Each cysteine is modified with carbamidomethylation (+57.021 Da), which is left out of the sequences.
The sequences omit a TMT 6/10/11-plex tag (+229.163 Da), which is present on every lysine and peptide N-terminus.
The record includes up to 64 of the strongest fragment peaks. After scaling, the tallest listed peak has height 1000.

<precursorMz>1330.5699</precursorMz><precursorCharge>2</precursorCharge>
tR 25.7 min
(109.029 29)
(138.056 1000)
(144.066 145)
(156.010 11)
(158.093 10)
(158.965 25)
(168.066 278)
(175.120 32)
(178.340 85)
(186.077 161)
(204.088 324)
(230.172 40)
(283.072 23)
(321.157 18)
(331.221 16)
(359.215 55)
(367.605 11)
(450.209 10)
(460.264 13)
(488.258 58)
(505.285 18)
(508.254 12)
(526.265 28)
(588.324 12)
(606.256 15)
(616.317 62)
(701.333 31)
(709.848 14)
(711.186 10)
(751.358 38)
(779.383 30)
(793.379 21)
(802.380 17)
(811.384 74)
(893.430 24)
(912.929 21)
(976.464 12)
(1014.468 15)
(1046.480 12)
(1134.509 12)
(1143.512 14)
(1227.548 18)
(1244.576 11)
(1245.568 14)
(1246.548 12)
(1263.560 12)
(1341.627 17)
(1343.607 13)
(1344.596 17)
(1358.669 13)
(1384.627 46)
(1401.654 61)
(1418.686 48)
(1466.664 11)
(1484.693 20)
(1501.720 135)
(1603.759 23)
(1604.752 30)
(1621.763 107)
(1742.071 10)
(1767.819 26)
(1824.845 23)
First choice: EEQYN[Glycan:HexNAc3Hex3Fuc1]STYR
How sure: 0.90
PTMs: an N-glycan of composition HexNAc3Hex3Fuc1 on N5
Precursor error: +1.2 ppm
Matched intensity: 76%
Bonds covered: 6 of 8
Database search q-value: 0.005
Explained peaks: 138.06 is ox HexNAc fragment | 204.09 is ox HexNAc | 168.07 is ox HexNAc-2H2O | 186.08 is ox HexNAc-H2O | 144.07 is ox HexNAc fragment | 1621.76 is Y1+ | 811.38 is Y1++ | 616.32 is b3+ | 488.26 is b2+ | 359.22 is b1+ | 1418.69 is Y0+ | 230.17 is cleaved tag | 175.12 is y1+ | 779.38 is b4+ | 526.27 is y4+ | 1767.82 is Y1+Fuc+ | 893.43 is b5+ | 1824.85 is Y2+ | 912.93 is Y2++ | 1227.55 is b8-NH3+ | 321.16 is y2-NH3+ | 331.22 is a1+ | 709.85 is Y0++ | 460.26 is a2+ | 508.25 is y4-H2O+ | 588.32 is a3+ | 1244.58 is b8+ | 158.09 is y1-NH3+

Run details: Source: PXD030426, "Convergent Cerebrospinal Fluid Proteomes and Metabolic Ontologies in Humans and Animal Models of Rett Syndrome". Species listed for the study: Homo sapiens and Rattus norvegicus. The enzyme used for digestion was trypsin. Spectra were recorded on Orbitrap Fusion Lumos using HCD fragmentation.